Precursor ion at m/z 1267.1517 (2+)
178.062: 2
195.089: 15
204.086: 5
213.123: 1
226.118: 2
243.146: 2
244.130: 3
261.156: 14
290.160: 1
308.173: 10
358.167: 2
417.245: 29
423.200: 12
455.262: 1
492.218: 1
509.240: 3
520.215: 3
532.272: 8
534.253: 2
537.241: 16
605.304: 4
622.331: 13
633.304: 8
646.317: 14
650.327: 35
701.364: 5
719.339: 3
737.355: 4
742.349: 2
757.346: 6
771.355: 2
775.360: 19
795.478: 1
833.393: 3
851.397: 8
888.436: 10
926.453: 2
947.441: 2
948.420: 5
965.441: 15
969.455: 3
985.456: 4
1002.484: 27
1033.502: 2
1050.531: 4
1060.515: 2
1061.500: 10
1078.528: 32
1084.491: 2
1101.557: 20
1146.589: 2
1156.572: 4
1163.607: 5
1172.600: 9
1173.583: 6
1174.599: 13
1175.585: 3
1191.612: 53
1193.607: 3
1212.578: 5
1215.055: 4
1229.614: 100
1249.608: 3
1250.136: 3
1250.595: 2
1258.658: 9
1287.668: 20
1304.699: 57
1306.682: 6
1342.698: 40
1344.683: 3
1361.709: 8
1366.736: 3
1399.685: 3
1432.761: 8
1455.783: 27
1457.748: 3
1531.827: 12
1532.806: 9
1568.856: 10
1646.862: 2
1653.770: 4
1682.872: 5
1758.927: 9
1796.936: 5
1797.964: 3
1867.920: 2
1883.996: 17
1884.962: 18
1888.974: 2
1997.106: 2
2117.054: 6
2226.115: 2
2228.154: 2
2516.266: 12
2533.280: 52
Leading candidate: GHLDNISNNLLIGAVNIENDGVNK, probability 0.99
Mods: none; Monoisotopic mass: 2532.2932 Da; Share of listed intensity explained: 80%; Bonds covered: 20 of 23; Taxon: Danio rerio
Identified fragments: 261.156: y2 +NK | 417.245: y4 +GV | 532.272: y5 +D | 646.317: y6 +N | 775.360: y7 +E | 888.436: y8 +I | 1002.484: y9 +N | 1101.557: y10 +V | 1172.600: y11 +A | 1229.614: y12 +G | 1342.698: y13 +I | 1455.783: y14 +L | 1568.856: y15 +L | 1796.936: y17 +NN | 1883.996: y18 +S | 2226.115: y21 +DNI | 195.089: b2 +GH | 308.173: b3 +L | 423.200: b4 +D | 537.241: b5 +N | 650.327: b6 +I | 737.355: b7 +S | 851.397: b8 +N | 965.441: b9 +N | 1078.528: b10 +L | 1191.612: b11 +L | 1304.699: b12 +I | 1361.709: b13 +G | 1432.761: b14 +A | 1531.827: b15 +V | 1758.927: b17 +NI | 2117.054: b20 +END | 243.146: y2-H2O | 244.130: y2-NH3 | 757.346: y7-H2O | 985.456: y9-NH3 | 1212.578: y12-NH3 | 290.160: b3-H2O | 520.215: b5-NH3 | 633.304: b6-NH3 | 719.339: b7-H2O | 833.393: b8-H2O | 947.441: b9-H2O | 948.420: b9-NH3 | 1060.515: b10-H2O | 1061.500: b10-NH3 | 1173.583: b11-H2O | 1174.599: b11-NH3 | 1287.668: b12-NH3 | 1344.683: b13-NH3 | 1050.531: b20-NH3(2+) | 622.331: a6 | 1258.658: p-NH3(2+) | 455.262: int. NNLL

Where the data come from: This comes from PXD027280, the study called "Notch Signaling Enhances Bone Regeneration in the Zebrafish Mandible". Organism of origin: Danio rerio. Sample details: material: regenerating mandible tissue. Proteins were subjected to digestion with trypsin. Instrument | Q Exactive HF. The peak lists were processed by MaxQuant, which moves fragments of known charge to their 1+ m/z.